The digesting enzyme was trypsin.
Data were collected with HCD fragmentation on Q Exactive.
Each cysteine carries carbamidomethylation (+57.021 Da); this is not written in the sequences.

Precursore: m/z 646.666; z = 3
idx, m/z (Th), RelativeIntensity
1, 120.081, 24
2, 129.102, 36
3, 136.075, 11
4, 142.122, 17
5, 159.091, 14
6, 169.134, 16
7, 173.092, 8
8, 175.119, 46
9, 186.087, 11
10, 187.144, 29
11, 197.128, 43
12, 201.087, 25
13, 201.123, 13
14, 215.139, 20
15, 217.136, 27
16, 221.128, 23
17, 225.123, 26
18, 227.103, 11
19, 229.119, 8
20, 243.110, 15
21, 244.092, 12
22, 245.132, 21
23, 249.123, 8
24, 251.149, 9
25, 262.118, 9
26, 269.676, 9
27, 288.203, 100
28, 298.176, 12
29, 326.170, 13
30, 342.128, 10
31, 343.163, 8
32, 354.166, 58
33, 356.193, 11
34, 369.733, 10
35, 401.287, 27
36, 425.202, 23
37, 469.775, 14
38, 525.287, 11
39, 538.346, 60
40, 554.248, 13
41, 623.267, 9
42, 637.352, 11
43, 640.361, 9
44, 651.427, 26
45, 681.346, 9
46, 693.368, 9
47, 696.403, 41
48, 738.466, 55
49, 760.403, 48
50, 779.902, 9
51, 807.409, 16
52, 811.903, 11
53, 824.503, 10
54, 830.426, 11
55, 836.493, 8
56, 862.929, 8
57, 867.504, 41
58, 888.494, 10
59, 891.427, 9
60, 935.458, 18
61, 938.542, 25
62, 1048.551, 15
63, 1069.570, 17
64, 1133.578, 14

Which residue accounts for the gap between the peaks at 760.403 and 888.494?
Gap 128.091: lysine (K), residue mass 128.095.

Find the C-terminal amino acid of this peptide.
R, that is, arginine.

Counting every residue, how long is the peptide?
A total of 16 residues.

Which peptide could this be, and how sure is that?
{"LTTFNEVNMKPIM(ox)DLR": 0.98}

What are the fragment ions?
120.08 imm(F)
175.12 y1
187.14 a2
197.13 b2-H2O
215.14 b2
288.20 y2
298.18 b3-H2O
343.16 internal NEV
681.35 y11++
696.40 y6-CH4SO
760.40 y6
779.90 y13-CH4SO++
811.90 y13++
824.50 y7-CH4SO
888.49 y7
1133.58 y9

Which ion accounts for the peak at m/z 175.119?
For m/z 175.119, the assignment is y1: the last residue (R), charge 1+.